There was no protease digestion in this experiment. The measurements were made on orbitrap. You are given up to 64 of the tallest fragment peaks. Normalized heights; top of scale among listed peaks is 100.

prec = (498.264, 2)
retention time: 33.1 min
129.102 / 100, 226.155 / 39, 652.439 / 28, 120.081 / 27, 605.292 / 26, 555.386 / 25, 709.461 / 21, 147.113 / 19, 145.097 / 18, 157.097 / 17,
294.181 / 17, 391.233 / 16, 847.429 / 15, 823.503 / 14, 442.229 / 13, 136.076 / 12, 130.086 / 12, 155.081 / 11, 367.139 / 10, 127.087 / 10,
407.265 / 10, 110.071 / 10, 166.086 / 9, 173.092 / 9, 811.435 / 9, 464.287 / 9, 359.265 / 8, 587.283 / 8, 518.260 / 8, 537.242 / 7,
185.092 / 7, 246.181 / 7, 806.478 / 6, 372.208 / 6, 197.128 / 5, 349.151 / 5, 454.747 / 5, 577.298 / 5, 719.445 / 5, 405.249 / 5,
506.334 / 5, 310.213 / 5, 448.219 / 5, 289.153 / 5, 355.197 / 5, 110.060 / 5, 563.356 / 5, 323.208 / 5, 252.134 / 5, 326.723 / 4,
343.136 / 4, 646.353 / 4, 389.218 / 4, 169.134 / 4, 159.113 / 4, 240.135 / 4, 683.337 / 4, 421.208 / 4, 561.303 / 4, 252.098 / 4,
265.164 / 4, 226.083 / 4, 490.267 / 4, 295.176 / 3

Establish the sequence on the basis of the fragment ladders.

Precursor at m/z 498.264 and 2+, hence neutral mass 994.513 Da.

y series, C-terminal end first, starting from the mass of water plus a proton (19.018):
y1 166.086: +147.068 = F
y2 294.181: +128.095 = K
y3 391.233: +97.052 = P
y5 683.337: +292.104 = a mass that would fit E + Y
y6 811.435: +128.098 = K
Difference between MH+ and the last y ion: 184.09 = a mass that would fit P + S

b-ion series, N-terminus onward, starting at 1.007 (a proton):
b2 185.092: +184.085 = a mass that would fit P + S
b4 442.229: +257.137 = a mass that would fit E + K, or R + T
b5 605.292: +163.063 = Y
From the last b ion up to MH+ less water: 372.22 = a gap (residues unknown)

The complement of y 683.337 lies 129.04 from b 442.229: E

These steps get as far as [184.085 Da]KEYPKF, leaving the gaps open.

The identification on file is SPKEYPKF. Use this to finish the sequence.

184.085 = SP (calculated 184.085)
The peptide's calculated mass is 994.512 Da.

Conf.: confident, 99%
Assigned peaks: 120.081 imm(F), 136.076 imm(Y), 157.097 a2, 166.086 y1, 185.092 b2, 294.181 y2, 295.176 b3-18, 355.197 internal-PKE, 389.218 internal-YPK, 391.233 y3, 421.208 internal-KEY, 442.229 b4, 454.747 y7^2, 518.260 internal-PKEY, 577.298 a5, 587.283 b5-18, 605.292 b5, 683.337 y5, 811.435 y6
Likely co-fragmented peptide: ATNGPPVLVK, 2+, precursor 498.30. Ions: 147.113 y1, 173.092 b2, 246.181 y2, 359.265 y3, 555.386 y5, 652.439 y6, 709.461 y7, 823.503 y8